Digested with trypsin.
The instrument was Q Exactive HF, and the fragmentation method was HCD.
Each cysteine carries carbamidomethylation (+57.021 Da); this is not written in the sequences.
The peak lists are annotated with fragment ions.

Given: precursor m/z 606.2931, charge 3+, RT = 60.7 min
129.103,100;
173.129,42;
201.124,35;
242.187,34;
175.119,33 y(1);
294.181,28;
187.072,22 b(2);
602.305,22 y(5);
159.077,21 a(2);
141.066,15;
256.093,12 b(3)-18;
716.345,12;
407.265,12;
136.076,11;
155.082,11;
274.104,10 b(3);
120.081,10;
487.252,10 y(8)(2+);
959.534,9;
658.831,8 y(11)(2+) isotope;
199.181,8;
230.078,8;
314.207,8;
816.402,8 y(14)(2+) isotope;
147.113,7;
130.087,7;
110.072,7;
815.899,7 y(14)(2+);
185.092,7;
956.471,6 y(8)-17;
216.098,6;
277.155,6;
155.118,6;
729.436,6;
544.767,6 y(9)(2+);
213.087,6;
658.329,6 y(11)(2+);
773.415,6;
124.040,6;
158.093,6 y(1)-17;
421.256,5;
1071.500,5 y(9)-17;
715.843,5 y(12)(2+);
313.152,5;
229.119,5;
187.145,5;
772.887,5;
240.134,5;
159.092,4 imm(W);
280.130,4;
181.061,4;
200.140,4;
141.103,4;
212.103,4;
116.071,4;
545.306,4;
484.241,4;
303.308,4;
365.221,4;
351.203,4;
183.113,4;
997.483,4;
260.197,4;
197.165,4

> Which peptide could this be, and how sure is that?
{"GESLDNLDSQRPGSWR": "high, 99%"}

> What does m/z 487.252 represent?
You are looking at y(8)(2+) at m/z 487.252, which corresponds to the last 8 residues (SQRPGSWR), charge 2+.

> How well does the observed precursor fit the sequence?
By calculation the m/z is 606.2906, which means an error of +4.1 ppm.

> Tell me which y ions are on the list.
y1, y5, y8, y9, y11, y12 and y14.

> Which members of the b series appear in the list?
b2 and b3.